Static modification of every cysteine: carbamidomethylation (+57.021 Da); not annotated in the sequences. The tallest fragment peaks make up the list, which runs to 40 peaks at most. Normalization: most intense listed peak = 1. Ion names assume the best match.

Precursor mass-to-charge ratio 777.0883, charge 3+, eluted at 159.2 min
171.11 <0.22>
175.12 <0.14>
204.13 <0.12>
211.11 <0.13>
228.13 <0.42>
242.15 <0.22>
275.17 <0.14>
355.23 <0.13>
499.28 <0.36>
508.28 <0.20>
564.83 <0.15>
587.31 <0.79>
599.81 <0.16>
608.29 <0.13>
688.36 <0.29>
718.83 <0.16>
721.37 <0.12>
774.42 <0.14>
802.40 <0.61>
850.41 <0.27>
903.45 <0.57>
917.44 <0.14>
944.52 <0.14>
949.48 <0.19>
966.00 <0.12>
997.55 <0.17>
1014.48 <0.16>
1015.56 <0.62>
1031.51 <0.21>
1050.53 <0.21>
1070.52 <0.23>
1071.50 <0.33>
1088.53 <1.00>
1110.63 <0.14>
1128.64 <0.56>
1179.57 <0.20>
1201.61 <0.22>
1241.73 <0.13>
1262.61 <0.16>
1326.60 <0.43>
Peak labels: y12+ = 1088.53; y7+ = 587.31; b11+ = 1015.56; y9+ = 802.40; y10+ = 903.45; b12+ = 1128.64; b11-H2O++ = 499.28; y12-NH3+ = 1071.50; y8+ = 688.36; y12-H2O+ = 1070.52; y13+ = 1201.61; b3+ = 242.15; b2+ = 171.11; y11+ = 1031.51; b11++ = 508.28; b11-H2O+ = 997.55; y11-NH3+ = 1014.48; b12++ = 564.83; b12-H2O+ = 1110.63; b10+ = 944.52; y3+ = 275.17; b4+ = 355.23; b13+ = 1241.73
Possible identities:
1) AVAIMKSAATALIGQTNTPASGGAK, probability 0.99
Mods: none
Theoretical neutral mass: 2328.2471 Da
Mass error: -1.7 ppm
Explained intensity: 70%
Cleavages seen: 13 of 24
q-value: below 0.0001
Order not shown by the fragments: A1-V2, M5-T10, P19-G22, G23-K25

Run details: The study examines how naturally resistant marine Synechococcus cyanobacteria resist infection by specialist and generalist cyanophages, and whether resistance acts outside the cell (blocking entry) or inside it (arrest during infection). Proteomics was run on cyanobacterial cultures infected with cyanophages, plus an uninfected culture. The sample: organism: Synechococcus; treatment: cyanophage infection. The sample was digested using trypsin. The measurements used Q Exactive as the mass spectrometer and HCD for fragmentation.